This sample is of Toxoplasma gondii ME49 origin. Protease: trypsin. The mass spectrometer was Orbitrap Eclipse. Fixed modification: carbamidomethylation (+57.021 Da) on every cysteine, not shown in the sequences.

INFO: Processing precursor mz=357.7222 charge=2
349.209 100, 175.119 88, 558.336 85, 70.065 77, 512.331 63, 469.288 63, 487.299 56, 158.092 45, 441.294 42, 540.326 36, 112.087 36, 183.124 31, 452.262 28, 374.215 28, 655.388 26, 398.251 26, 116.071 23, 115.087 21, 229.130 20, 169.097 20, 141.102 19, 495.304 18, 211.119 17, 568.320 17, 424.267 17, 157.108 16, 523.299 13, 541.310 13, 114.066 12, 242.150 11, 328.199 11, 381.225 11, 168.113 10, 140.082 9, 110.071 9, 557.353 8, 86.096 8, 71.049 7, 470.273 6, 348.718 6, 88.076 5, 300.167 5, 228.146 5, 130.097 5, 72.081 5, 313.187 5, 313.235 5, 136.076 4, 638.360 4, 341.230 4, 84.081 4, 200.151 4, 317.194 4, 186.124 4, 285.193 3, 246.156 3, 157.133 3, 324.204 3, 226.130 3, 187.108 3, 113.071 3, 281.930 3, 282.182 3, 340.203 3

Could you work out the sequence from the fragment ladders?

Neutral precursor mass: 713.430 Da, from m/z 357.7222 at charge 2+.

The y series is read from the C-terminus and starts from water plus a proton (19.018):
y1 175.119: +156.101 = R
y2 246.156: +71.037 = A
y3 317.194: +71.038 = A
y4 374.215: +57.021 = G
y5 487.299: +113.084 = L/I
y6 558.336: +71.037 = A
Going from the last y ion to the whole peptide (MH+): 156.10 = R

With a proton (1.007) as the starting point, the b ladder from the N-terminus reads:
b2 228.146: +227.139 = a gap that could be A + R, or L/I + N, or Q + V
b3 341.230: +113.084 = L/I
b4 398.251: +57.021 = G
b5 469.288: +71.037 = A
b6 540.326: +71.038 = A
Difference between MH+ less water and the last b ion: 156.10 = R

The matched sequence, RALGAAR, has a theoretical mass of 713.430 Da. Note that the steps do not separate L from I.

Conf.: good
Marked peaks:
immonium L/I: 86.096
immonium R-NH3: 112.087
y1-H2O: 157.108
y1-NH3: 158.092
y1: 175.119
a2: 200.151
b2-NH3: 211.119
b2: 228.146
y2-NH3: 229.130
int ALG: 242.150
y2: 246.156
y3-NH3: 300.167
int ALGA: 313.187
a3: 313.235
y3: 317.194
b3-NH3: 324.204
b3: 341.230
p-H2O 2+: 348.718
p-NH3 2+: 349.209
y4: 374.215
b4-NH3: 381.225
b4: 398.251
a5: 441.294
b5-NH3: 452.262
b5: 469.288
y5-NH3: 470.273
y5: 487.299
a6: 512.331
b6-NH3: 523.299
b6: 540.326
y6-NH3: 541.310
y6: 558.336